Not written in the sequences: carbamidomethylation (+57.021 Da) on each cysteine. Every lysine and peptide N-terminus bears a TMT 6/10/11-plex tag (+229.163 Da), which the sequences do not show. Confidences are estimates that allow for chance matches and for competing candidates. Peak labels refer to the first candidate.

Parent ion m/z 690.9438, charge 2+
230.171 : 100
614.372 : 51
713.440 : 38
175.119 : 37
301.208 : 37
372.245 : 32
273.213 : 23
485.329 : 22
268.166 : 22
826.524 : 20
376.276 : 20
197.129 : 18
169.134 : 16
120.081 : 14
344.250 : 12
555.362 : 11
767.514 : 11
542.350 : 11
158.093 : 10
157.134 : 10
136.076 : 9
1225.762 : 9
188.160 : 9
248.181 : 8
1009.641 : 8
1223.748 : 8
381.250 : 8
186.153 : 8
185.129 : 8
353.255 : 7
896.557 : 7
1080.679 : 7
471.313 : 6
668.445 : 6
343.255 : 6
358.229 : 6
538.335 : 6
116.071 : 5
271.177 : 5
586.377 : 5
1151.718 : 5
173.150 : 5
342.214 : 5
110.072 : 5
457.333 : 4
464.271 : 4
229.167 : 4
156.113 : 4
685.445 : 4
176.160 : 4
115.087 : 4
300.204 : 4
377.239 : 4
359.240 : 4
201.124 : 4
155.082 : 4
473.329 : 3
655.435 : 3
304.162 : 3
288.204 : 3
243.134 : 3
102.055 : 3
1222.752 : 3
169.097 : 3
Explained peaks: immonium E 102.055, AL-CO internal 157.134, y1-NH3 158.093, PV-CO internal 169.134, y1 175.119, AL internal 185.129, PV internal 197.129, tag ion 230.171, LE internal 243.134, PVA internal 268.166, y2-NH3 271.177, a1 273.213, y2 288.204, b1 301.208, y3-NH3 342.214, a2 344.250, y3 359.240, b2 372.245, LPVA internal 381.250, a3 457.333, b3 485.329, y5-NH3 538.335, y5 555.362, a4 586.377, b4 614.372, y6 668.445, a5 685.445, b5 713.440, y7 767.514, b6 826.524, y8 896.557, y9 1009.641, y10 1080.679
Candidate peptides:
1. AALEVLPVAIR: 99%
PTMs: only the fixed ones
Formula: C61[13C]4H114N15[15N]O16
Calculated monoisotopic mass: 1379.8703 Da
Precursor error: +2.0 ppm
Backbone bonds with an ion: 9 of 10
Measured neutral mass: 1379.873 Da
Residues the ladder does not order: P7-V8

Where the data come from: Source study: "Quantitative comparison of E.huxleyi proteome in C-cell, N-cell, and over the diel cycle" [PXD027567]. Sample organism: Emiliania huxleyi. Digestion protease: trypsin. Which instrument and fragmentation? Q Exactive HF and HCD.